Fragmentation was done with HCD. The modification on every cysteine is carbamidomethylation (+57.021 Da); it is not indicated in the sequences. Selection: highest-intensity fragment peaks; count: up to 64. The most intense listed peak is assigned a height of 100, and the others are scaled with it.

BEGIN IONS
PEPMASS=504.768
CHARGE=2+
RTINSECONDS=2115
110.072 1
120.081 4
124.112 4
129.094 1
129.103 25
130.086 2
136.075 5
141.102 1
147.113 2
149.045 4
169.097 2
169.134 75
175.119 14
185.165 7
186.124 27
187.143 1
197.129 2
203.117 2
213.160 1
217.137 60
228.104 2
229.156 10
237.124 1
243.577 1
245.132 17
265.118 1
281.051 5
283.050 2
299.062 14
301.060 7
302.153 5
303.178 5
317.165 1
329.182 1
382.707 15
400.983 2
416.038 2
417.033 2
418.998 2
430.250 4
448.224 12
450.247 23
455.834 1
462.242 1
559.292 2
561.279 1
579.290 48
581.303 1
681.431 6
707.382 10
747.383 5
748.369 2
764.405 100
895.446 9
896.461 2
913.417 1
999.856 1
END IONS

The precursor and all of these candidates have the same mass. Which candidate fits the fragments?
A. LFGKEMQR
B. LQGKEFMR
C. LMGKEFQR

C, LMGKEFQR.

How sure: confident, 99%
Peak assignments:
120.081 immonium F
175.119 y(1)
186.124 internal GK
217.137 a(2)
245.132 b(2)
302.153 b(3)
303.178 y(2)
317.165 internal MGK
382.707 y(6)²⁺
430.250 b(4)
448.224 y(7)²⁺
450.247 y(3)
559.292 b(5)
561.279 y(4)-H2O
579.290 y(4)
707.382 y(5)
747.383 y(6)-NH3
764.405 y(6)
895.446 y(7)